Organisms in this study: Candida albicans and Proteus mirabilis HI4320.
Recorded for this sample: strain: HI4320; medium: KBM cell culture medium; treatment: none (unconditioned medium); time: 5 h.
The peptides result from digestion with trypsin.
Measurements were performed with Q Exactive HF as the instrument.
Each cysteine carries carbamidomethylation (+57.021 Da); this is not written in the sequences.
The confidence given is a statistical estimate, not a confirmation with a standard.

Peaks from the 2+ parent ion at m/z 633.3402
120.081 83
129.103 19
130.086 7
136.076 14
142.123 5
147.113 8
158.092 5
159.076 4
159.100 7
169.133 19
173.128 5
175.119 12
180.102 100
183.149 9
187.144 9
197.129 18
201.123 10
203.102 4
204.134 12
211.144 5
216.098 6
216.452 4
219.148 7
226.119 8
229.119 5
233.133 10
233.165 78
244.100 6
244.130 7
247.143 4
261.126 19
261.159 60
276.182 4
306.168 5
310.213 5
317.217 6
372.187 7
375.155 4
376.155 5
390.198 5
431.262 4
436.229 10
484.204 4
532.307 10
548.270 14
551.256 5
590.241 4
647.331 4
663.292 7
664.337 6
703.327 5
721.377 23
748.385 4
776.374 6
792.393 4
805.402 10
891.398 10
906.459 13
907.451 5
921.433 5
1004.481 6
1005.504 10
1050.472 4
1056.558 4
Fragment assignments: 147.113: y1 | 204.134: y2 | 317.217: y3 | 431.262: y4 | 532.307: y5 | 647.331: y6 | 748.385: y7 | 805.402: y8 | 906.459: y9 | 1005.504: y10 | 261.159: b2 | 129.103: y1-H2O | 130.086: y1-NH3 | 233.165: a2 | 120.081: Imm-F
Likeliest peptide: LFVTGTDTNIGK, probability 99%
Theoretical neutral mass: 1264.6663 Da | Precursor mass error: -0.4 ppm | Matched intensity: 42%
Looks chimeric with: IM[Oxidation]IDLDGTENK/2 at m/z 632.81, with 261.126: b2 | 390.198: y3 | 548.270: y5 | 663.292: y6 | 776.374: y7 | 891.398: y8 | 1004.481: y9